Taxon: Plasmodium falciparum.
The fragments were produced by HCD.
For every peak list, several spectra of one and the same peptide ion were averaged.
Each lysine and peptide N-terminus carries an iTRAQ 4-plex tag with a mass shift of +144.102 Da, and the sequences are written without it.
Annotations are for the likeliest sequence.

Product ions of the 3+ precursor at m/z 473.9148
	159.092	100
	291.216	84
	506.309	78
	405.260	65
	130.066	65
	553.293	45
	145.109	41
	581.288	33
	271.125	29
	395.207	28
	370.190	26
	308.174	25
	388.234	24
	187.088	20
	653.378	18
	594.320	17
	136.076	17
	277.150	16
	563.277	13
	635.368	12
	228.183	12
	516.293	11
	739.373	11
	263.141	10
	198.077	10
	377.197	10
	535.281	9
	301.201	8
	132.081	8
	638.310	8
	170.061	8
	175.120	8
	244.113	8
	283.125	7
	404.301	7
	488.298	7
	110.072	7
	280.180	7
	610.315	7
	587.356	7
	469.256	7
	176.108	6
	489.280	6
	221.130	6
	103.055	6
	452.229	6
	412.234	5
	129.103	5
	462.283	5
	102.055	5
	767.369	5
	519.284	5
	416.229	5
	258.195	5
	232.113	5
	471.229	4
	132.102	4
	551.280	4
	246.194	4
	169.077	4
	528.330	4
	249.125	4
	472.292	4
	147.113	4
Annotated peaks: 159.092 is W immonium, 291.216 is y1, 506.309 is y3, 405.260 is y2, 553.293 is a3, 145.109 is cleaved tag, 581.288 is b3, 395.207 is b2, 308.174 is b1, 388.234 is y2-NH3, 653.378 is y4, 136.076 is Y immonium, 563.277 is b3-H2O, 635.368 is y4-H2O, 739.373 is a4, 377.197 is b2-H2O, 488.298 is y3-H2O, 280.180 is a1, 489.280 is y3-NH3, 221.130 is internal FT-CO, 767.369 is b4, 249.125 is internal FT
First choice: YSWWFTNK
P(correct): 0.99
Modified residues: only the fixed ones | Elemental formula: C65[13C]6H94N14[15N]2O15 | Bonds covered: 7 of 7